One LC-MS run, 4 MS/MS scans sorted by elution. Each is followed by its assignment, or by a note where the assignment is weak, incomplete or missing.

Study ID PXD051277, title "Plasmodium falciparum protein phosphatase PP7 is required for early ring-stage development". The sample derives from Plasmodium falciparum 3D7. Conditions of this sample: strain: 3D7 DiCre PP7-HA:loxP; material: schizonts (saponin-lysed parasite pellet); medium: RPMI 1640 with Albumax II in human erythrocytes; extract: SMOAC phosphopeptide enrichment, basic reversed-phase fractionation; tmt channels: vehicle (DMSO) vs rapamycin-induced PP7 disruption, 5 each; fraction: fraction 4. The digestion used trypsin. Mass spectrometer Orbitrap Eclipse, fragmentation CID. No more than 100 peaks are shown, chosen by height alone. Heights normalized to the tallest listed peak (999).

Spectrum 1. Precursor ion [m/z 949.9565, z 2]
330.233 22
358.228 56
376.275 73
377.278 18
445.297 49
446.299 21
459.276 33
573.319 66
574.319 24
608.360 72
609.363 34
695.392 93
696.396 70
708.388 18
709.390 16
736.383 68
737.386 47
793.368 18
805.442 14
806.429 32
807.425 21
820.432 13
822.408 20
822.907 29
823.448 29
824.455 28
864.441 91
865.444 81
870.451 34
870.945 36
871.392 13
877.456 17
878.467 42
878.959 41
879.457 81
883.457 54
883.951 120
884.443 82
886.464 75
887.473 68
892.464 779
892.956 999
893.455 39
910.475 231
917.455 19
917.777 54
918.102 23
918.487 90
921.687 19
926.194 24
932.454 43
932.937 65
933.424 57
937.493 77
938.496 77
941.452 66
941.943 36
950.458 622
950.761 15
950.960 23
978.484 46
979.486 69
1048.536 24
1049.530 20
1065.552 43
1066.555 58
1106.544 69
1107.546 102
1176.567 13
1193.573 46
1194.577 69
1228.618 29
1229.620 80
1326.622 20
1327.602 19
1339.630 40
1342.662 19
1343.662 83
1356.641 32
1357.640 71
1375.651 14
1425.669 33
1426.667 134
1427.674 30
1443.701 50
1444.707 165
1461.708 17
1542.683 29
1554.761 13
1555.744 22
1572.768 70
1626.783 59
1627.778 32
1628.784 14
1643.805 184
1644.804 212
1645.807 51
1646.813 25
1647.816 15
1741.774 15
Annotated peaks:
- a1, 330.23
- b1, 358.23
- y1, 376.28
- y1 iso1, 377.28
- y2-H3PO4, 445.30
- y2-H3PO4 iso1, 446.30
- b2, 459.28
- b3, 573.32
- b3 iso1, 574.32
- y3-H3PO4, 608.36
- y3-H3PO4 iso1, 609.36
- y4-H3PO4, 695.39
- y4-H3PO4 iso1, 696.40
- a4, 708.39
- a4 iso1, 709.39
- b4, 736.38
- b4 iso1, 737.39
- y4, 793.37
- y5-H3PO4, 823.45
- y5-H3PO4 iso1, 824.46
- b5, 864.44
- b5 iso1, 865.44
- y6-H3PO4, 937.49
- y6-H3PO4 iso1, 938.50
- b6, 978.48
- y7-H3PO4, 1065.55
- b7, 1106.54
- b8, 1193.57
- y8-H3PO4, 1228.62
- y9-H3PO4, 1342.66
- b9, 1356.64
- b10-H3PO4, 1425.67
- y10-H3PO4, 1443.70
Best match: (+229.16)-QTNYQNQSYS(+79.97)K(+229.16) 0.99
Calculated mass: 1897.8977 Da
Precursor mass error: +0.4 ppm
Protein: Palmitoyltransferase (PF3D7_0528400, Q8I3I3)
Precursor neutral mass: 1897.898 Da

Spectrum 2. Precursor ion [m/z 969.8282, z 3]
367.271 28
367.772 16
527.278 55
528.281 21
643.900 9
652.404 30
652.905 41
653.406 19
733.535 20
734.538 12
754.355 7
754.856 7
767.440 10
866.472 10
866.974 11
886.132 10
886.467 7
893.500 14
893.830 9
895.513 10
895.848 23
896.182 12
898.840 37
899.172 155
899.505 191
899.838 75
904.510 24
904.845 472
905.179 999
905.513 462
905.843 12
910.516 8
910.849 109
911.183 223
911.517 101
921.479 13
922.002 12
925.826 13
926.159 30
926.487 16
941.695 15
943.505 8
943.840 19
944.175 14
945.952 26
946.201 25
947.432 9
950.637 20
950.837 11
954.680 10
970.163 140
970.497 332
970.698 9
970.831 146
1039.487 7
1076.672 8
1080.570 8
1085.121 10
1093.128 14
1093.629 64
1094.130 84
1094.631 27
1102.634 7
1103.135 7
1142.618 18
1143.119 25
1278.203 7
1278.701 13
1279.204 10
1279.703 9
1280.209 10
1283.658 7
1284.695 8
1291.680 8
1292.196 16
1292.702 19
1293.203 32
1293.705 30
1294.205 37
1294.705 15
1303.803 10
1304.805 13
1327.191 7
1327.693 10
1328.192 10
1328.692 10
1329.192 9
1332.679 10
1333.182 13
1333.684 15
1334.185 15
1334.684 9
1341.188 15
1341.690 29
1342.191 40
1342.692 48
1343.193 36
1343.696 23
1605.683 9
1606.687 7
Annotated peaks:
- y2²⁺, 367.27
- y2²⁺ iso1, 367.77
- b3-H3PO4, 527.28
- b3-H3PO4 iso1, 528.28
- y7-NH3²⁺, 643.90
- y7²⁺, 652.40
- y7²⁺ iso1, 652.91
- y7²⁺ iso2, 653.41
- y2, 733.54
- y2 iso1, 734.54
- y5, 1076.67
- y13-H3PO4²⁺, 1093.13
- y7, 1303.80
- y7 iso1, 1304.81
Best match: (+229.16)-NNS(+79.97)PK(+229.16)S(+79.97)ENDNIVEDK(+229.16)K(+229.16) 0.60
Precursor neutral mass: 2906.463 Da

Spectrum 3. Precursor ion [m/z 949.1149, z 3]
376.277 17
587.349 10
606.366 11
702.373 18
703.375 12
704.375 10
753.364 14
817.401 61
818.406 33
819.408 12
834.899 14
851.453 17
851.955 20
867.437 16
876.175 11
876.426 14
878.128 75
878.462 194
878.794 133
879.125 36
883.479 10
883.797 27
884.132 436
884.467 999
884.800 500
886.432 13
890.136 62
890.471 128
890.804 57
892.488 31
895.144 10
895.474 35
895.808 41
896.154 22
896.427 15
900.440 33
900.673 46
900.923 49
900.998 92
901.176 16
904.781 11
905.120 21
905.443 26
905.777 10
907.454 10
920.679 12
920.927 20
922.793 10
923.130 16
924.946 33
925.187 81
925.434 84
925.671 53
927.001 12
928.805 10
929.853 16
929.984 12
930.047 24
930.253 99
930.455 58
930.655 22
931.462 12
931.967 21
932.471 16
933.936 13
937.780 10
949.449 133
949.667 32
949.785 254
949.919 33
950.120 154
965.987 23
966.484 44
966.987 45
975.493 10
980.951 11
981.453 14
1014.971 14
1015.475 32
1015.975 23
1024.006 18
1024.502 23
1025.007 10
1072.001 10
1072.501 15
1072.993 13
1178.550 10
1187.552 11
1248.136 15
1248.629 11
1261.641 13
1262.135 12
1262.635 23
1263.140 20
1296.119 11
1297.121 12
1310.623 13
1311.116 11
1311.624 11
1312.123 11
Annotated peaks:
- y1, 376.28
- b3, 587.35
- y3, 606.37
- b4, 702.37
- b4 iso1, 703.38
- b4 iso2, 704.38
- b5, 817.40
- b5 iso1, 818.41
- b5 iso2, 819.41
- y5, 886.43
- y11-H3PO4²⁺, 965.99
- y11-H3PO4²⁺ iso1, 966.48
- y11-H3PO4²⁺ iso2, 966.99
- y11²⁺, 1014.97
- y6, 1015.48
- y12²⁺, 1072.50
- y7, 1178.55
Best match: (+229.16)-NSRDDS(+79.97)YK(+229.16)YYES(+79.97)ITEK(+229.16) 0.40 / (+229.16)-NSRDDSYK(+229.16)YY(+79.97)ES(+79.97)ITEK(+229.16) 0.10 / (+229.16)-NSRDDSY(+79.97)K(+229.16)YYES(+79.97)ITEK(+229.16) 0.10 / (+229.16)-NSRDDS(+79.97)Y(+79.97)K(+229.16)YYESITEK(+229.16) 0.10
The doubt is over which residue is modified.
Precursor neutral mass: 2844.323 Da

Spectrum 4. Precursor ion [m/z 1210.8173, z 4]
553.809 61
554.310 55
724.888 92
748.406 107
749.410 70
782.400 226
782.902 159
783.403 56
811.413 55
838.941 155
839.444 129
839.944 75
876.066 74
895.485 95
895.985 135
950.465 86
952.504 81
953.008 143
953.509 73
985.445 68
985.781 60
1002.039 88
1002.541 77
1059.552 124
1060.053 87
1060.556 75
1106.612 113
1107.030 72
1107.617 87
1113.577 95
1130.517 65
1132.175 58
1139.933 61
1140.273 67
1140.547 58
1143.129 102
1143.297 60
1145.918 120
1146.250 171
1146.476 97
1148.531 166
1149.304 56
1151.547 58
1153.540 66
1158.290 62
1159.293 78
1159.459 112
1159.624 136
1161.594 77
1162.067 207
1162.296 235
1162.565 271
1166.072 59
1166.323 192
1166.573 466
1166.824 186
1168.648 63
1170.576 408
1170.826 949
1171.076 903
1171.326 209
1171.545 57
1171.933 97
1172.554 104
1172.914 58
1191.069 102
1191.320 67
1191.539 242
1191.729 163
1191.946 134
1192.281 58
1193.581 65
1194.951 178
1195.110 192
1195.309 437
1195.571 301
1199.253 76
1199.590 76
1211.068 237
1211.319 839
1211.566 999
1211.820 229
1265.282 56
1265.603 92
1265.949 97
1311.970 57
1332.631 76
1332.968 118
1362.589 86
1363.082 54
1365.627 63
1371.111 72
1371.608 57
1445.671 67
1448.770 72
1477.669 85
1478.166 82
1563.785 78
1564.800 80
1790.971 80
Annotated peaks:
- b6²⁺, 553.81
- b6²⁺ iso1, 554.31
- b9²⁺, 724.89
- y4, 748.41
- y4 iso1, 749.41
- b10²⁺, 782.40
- b10²⁺ iso1, 782.90
- b10²⁺ iso2, 783.40
- b11²⁺, 838.94
- b11²⁺ iso1, 839.44
- b11²⁺ iso2, 839.94
- b12²⁺, 895.49
- b12²⁺ iso1, 895.99
- y6, 950.47
- b13²⁺, 952.50
- b13²⁺ iso1, 953.01
- b13²⁺ iso2, 953.51
- b14²⁺, 1002.04
- b14²⁺ iso1, 1002.54
- b15²⁺, 1059.55
- b15²⁺ iso1, 1060.05
- b15²⁺ iso2, 1060.56
- b6, 1106.61
- b6 iso1, 1107.62
- y8-H3PO4, 1148.53
- b9, 1448.77
- b10, 1563.79
- b10 iso1, 1564.80
Best match: (+229.16)-K(+229.16)SETSDINDDLINVDM(+15.99)HEFSNNEK(+229.16)DES(+79.97)SDENEK(+229.16) 0.80 / (+229.16)-K(+229.16)SETSDINDDLINVDM(+15.99)HEFSNNEK(+229.16)DESS(+79.97)DENEK(+229.16) 0.05
The doubt is over which residue is modified.
Protein: GPCR-like receptor SR25 (PF3D7_0713400, Q8IBW3)
Precursor neutral mass: 4839.240 Da